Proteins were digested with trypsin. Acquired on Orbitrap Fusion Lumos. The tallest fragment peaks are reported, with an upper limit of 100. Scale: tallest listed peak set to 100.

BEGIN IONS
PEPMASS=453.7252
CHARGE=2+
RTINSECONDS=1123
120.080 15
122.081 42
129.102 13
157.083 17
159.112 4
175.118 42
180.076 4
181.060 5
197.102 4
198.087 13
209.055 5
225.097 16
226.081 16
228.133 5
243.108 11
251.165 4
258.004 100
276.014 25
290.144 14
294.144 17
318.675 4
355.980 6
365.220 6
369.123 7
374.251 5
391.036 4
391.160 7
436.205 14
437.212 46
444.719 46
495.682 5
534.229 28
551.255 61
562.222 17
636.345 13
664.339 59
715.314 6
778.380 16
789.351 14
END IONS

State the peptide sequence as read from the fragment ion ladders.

At charge 2+, a precursor m/z of 453.7252 gives a neutral mass of 905.436 Da.

Here is the y series, read from the C-terminus and starting from water plus a proton (19.018):
y1 175.118: +156.100 = R
y2 290.144: +115.026 = D
y3 437.212: +147.068 = F
y4 551.255: +114.043 = N
y5 664.339: +113.084 = L/I
y6 778.380: +114.041 = N
Whole peptide (MH+) minus the last y ion: 128.06 = Q

The assignment is QNLNFDR, and calculation gives its mass as 905.436 Da. The masses do not tell L from I, so that choice is not read from the ladders.

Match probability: 99%
Annotated peaks:
120.080,immonium F
175.118,y1
225.097,b2-H2O
226.081,b2-NH3
228.133,internal NL
243.108,b2
290.144,y2
437.212,y3
444.719,parent-H2O++
534.229,y4-NH3
551.255,y4
664.339,y5
778.380,y6